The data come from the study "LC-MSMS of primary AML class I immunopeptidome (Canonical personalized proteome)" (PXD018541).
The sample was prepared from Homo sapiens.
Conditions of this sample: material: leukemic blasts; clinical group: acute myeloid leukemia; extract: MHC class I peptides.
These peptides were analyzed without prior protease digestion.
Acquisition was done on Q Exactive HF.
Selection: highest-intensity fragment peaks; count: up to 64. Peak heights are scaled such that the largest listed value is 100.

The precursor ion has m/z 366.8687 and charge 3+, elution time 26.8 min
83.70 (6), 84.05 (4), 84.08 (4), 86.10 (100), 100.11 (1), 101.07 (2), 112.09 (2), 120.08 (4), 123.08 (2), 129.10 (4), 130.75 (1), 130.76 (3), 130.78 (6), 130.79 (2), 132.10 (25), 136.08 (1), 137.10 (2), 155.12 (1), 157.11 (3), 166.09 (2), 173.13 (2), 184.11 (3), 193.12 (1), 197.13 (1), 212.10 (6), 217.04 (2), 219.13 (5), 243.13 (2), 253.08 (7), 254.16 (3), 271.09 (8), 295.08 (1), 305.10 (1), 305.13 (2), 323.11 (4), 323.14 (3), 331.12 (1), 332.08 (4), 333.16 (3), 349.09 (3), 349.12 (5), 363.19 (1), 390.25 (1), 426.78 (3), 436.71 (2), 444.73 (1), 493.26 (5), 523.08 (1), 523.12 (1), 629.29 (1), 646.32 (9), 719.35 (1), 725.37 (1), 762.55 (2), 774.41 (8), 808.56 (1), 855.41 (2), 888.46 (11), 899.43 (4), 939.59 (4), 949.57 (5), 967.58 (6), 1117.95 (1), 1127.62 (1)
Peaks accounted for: 86.10 L/I immonium; 132.10 y1; 888.46 y7; 646.32 y5; 774.41 y6; 212.10 internal PN; 493.26 y8^2+; 84.05 E-H2O immonium; 84.08 K-NH3 immonium; 184.11 internal PN-CO; 243.13 y2-H2O; 112.09 R-NH3 immonium; 444.73 y7^2+; 725.37 internal PNKNRD; 629.29 y5-NH3
Possible sequences:
1. LPNKNRDEL, probability 99%
Modifications: none | Precursor mass error: +1.2 ppm | Explained intensity: 57% | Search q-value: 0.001 | Organism: Homo sapiens | Observed mass: 1097.584 Da